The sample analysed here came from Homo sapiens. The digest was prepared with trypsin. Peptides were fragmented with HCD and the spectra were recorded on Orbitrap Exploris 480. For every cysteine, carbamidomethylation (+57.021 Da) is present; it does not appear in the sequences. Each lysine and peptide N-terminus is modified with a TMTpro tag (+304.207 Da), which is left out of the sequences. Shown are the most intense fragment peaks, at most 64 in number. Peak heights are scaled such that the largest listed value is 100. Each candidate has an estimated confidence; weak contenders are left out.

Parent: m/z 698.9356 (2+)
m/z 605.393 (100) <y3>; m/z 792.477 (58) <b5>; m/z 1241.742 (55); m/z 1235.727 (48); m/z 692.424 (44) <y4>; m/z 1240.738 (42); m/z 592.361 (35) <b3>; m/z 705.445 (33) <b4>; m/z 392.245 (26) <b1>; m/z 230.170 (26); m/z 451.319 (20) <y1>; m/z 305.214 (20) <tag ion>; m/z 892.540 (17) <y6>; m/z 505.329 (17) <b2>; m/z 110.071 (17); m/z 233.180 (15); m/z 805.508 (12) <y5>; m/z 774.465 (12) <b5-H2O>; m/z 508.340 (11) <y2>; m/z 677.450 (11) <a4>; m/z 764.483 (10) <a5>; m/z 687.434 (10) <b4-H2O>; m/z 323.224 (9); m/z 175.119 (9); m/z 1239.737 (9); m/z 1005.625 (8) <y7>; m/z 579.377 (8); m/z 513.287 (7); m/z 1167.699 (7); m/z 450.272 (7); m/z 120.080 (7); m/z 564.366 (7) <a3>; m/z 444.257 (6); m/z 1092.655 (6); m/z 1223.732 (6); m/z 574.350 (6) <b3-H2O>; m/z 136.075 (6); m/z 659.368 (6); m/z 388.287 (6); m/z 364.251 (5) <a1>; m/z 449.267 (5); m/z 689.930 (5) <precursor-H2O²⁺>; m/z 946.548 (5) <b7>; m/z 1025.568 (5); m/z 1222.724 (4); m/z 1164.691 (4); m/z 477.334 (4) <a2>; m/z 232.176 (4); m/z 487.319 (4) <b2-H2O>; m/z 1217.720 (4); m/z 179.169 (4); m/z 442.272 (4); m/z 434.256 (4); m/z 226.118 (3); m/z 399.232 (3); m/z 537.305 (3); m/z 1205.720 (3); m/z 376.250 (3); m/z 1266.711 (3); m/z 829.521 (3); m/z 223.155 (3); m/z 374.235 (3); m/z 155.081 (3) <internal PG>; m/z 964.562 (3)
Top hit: SLSLSPGK
Estimated confidence: firm, 99%
Mods: only the fixed ones
Calculated monoisotopic mass: 1395.8583 Da
Precursor mass error: -1.2 ppm
Matched intensity: 57%
Backbone bonds with an ion: 7 of 7
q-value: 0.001
Organism: Homo sapiens
Measured neutral mass: 1395.857 Da